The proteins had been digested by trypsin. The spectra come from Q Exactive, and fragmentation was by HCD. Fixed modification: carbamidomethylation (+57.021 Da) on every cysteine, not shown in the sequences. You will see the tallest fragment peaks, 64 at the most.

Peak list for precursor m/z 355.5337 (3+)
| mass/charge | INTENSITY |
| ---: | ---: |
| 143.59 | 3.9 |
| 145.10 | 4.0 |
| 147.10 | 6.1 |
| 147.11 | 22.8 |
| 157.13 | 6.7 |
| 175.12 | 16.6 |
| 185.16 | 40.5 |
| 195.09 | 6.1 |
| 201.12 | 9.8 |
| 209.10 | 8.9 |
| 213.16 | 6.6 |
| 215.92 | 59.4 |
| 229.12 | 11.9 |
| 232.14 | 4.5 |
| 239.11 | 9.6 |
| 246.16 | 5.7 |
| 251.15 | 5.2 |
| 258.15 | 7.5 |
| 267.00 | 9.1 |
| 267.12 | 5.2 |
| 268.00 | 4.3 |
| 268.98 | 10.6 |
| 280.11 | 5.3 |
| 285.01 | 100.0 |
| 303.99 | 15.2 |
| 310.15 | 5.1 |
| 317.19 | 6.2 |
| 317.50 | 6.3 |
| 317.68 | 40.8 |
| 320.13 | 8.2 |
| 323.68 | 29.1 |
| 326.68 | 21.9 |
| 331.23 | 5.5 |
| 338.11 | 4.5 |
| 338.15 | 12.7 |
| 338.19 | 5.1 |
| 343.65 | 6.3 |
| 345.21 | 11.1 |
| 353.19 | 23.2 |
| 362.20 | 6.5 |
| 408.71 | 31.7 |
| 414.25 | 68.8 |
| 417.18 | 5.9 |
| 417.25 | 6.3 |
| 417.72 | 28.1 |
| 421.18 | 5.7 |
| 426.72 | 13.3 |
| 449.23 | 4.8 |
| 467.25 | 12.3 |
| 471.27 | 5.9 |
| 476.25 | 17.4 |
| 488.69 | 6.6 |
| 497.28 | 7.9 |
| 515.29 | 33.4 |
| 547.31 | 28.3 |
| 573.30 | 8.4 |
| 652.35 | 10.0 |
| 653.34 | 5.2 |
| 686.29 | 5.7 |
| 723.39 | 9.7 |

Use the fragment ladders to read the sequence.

Taking the precursor at m/z 355.5337 with its charge of 3+, we get a neutral mass of 1063.579 Da.

y-ion ladder, read starting at the C-terminus, from H2O plus a proton (19.018):
y1 175.12: +156.10 = R
y2 246.16: +71.04 = A
y3 317.19: +71.03 = A
y4 414.25: +97.06 = P
y5 515.29: +101.04 = T
y6 652.35: +137.06 = H
y7 723.39: +71.04 = A
Remaining mass between the last y ion and MH+: 341.20 = unidentified residues

Combined: [341.20 Da]AHTPAAR. These steps give only the mass of each gap.

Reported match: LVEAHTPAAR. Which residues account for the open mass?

Gap 341.20 -> LVE (341.195)
Total: 1063.577 Da calculated, 1063.579 Da from the precursor.

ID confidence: high, 99%
Assigned peaks: 414.25: y4, 317.68: y6-H2O++, 185.16: a2, 515.29: y5, 417.72: y8-H2O++, 353.19: y7-H2O++, 326.68: y6++, 476.25: y9++, 175.12: y1, 426.72: y8++, 338.15: internal EAH, 467.25: y9-H2O++, 229.12: internal VE, 652.35: y6, 201.12: internal VE-CO, 723.39: y7, 239.11: internal HT, 209.10: internal AH, 320.13: internal EAH-H2O, 497.28: y5-H2O, 258.15: y5++, 213.16: b2, 362.20: y7++, 317.19: y3, 246.16: y2